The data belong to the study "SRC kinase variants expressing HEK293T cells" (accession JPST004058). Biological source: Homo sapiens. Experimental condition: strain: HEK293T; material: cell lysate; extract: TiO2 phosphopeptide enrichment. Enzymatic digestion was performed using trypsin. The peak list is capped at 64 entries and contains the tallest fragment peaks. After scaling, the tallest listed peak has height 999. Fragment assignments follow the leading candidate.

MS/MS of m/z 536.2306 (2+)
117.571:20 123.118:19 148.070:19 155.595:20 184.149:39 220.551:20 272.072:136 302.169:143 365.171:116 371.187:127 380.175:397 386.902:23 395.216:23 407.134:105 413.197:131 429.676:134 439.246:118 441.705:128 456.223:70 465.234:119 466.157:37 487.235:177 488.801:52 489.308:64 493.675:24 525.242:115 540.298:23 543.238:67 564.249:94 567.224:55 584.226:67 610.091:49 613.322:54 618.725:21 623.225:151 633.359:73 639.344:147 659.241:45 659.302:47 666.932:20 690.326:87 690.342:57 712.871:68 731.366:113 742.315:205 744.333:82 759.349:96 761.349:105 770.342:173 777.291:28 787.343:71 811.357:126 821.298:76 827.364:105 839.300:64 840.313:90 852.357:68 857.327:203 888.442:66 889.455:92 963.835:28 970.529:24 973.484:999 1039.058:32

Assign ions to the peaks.
y4 (456.223) | y5 (623.225) | y7 (857.327) | b3 (302.169) | y5-H3PO4 (525.242) | y7-H3PO4 (759.349) | y7-H2O (839.300) | y7-H3PO4²⁺ (380.175) | b7-H3PO4 (770.342) | b8-H3PO4 (827.364) | precursor-H3PO4²⁺ (487.235)

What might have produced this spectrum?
{"TLSFS[Phospho]HDGK": 0.90, "TLS[Phospho]FSHDGK": 0.10}
Localization is not certain.